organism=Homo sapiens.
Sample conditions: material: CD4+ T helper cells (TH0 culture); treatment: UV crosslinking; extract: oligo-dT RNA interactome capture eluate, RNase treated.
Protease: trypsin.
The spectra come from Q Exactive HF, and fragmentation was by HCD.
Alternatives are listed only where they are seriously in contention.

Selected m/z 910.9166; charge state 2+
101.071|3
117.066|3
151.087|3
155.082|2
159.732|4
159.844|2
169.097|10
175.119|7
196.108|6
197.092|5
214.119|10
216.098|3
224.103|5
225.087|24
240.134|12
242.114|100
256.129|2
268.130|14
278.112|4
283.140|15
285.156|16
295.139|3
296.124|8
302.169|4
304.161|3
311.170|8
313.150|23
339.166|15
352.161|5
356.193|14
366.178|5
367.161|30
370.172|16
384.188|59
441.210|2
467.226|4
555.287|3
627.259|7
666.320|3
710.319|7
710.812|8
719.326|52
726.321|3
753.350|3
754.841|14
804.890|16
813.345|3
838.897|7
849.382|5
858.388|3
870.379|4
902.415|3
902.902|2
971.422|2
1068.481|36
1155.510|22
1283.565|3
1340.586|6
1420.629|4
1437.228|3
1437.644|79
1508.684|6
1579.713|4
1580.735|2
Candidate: [Carbamidomethyl]-SPAAPGQSPTGSVC[Carbamidomethyl]YER
Estimated probability: 0.80
Neutral mass: 1819.819 Da
Peak annotations:
- 242.114: b2
- 1437.644: y13
- 384.188: b4
- 719.326: y13++
- 1068.481: y9
- 313.150: b3
- 1155.510: y10
- 370.172: int. PGQS
- 285.156: a3
- 283.140: int. PGQ
- 356.193: a4
- 754.841: y14++
- 240.134: int. PAA
- 214.119: a2
- 169.097: int. PA
- 710.812: y13-NH3++
- 627.259: y4
- 175.119: y1
- 710.319: y13-H2O++
- 838.897: y16++
- 1340.586: y12
- 1508.684: y14
- 224.103: b2-H2O
- 366.178: b4-H2O
- 870.379: y7
- 467.226: y3
- 1579.713: y15
- 1420.629: y13-NH3
- 304.161: y2
- 295.139: b3-H2O
- 101.071: Q immonium
- 726.321: y5
- 753.350: b8
- 902.415: precursor-NH3++
- 666.320: b7
- 1283.565: y11
- 813.345: y6
- 216.098: int. QS
- 117.066: a1
- 971.422: y8
- 256.129: int. PTG
- 155.082: int. PG